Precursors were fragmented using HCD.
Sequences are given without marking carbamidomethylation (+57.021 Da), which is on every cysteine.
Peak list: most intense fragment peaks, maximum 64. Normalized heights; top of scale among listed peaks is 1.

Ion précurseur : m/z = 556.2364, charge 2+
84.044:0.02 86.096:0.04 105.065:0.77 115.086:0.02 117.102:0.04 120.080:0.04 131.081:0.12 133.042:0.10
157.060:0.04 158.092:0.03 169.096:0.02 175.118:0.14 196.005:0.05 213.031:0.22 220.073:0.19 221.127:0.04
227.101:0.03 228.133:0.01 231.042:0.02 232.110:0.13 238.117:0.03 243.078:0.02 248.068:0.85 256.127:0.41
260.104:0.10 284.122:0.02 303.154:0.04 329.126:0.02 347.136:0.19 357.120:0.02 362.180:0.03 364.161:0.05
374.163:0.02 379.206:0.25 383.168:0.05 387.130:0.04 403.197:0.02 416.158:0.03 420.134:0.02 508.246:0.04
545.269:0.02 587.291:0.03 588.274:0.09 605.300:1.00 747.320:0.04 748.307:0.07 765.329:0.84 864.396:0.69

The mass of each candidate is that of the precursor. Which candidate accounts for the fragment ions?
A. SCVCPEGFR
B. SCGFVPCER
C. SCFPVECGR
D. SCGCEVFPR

A, which is SCVCPEGFR. The number of matched b and y ions is 10 for A, 3 for B, 3 for C and 3 for D.

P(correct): 0.99
Ions assigned: 175.118 (y1); 379.206 (y3); 508.246 (y4); 605.300 (y5); 303.154 (y5^2); 765.329 (y6); 383.168 (y6^2); 864.396 (y7); 248.068 (b2); 347.136 (b3); 158.092 (y1-NH3); 362.180 (y3-NH3); 587.291 (y5-H2O); 588.274 (y5-NH3); 747.320 (y6-H2O); 748.307 (y6-NH3); 374.163 (y6-H2O^2); 329.126 (b3-H2O); 220.073 (a2); 227.101 (int PE); 232.110 (int CV-CO); 260.104 (int CV); 284.122 (int PEG); 387.130 (int CPE); 420.134 (int CVC); 84.044 (imm E-H2O); 120.080 (imm F); 133.042 (imm C(cam))